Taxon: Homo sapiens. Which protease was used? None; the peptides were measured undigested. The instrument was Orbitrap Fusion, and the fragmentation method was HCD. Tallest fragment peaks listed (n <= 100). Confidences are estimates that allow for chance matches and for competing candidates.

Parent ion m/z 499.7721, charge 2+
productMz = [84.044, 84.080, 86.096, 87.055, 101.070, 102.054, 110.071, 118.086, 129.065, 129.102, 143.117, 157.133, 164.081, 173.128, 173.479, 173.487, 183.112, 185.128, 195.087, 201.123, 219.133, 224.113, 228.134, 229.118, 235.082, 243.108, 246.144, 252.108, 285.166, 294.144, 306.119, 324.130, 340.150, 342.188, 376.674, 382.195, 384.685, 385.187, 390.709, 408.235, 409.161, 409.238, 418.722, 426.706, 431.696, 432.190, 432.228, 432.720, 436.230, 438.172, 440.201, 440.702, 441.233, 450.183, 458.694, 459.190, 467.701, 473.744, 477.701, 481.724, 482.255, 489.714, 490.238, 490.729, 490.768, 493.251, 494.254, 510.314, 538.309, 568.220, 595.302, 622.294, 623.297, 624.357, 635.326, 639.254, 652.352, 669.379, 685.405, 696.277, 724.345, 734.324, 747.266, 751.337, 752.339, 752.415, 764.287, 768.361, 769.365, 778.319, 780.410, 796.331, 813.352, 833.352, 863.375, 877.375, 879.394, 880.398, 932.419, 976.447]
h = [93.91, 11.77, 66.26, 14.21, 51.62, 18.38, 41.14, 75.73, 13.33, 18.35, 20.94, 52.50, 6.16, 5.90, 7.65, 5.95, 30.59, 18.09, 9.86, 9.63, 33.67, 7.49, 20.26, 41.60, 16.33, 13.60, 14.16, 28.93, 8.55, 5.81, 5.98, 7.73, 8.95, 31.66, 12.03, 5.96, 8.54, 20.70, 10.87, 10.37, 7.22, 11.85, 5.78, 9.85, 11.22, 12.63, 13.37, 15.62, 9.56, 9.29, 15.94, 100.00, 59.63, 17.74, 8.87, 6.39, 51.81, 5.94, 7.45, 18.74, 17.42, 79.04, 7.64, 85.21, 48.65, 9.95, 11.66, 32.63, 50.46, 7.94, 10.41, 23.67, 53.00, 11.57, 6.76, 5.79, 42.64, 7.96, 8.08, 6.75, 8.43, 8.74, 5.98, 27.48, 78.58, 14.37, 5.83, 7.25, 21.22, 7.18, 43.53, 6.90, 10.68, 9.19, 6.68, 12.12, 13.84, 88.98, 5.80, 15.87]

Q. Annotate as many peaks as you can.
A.
imm Q-NH3	84.044
imm N	87.055
imm Q	101.070
y1+	118.086
y2-H2O+	201.123
y2+	219.133
b2+	285.166
b3+	342.188
b7-NH3++	382.195
b7++	390.709
b8-H2O++	432.228
b8-NH3++	432.720
b8++	441.233
precursor-H2O++	490.768
a5+	510.314
b5+	538.309
a6+	624.357
b6-NH3+	635.326
b6+	652.352
a7+	752.415
b7+	780.410

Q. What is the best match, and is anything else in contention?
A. RQGPVNQTV
Confidence: firm, 99%

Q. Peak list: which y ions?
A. y1 and y2.

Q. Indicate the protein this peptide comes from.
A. Roundabout homolog 1 (ROBO1, Q9Y6N7), residues 458 to 466.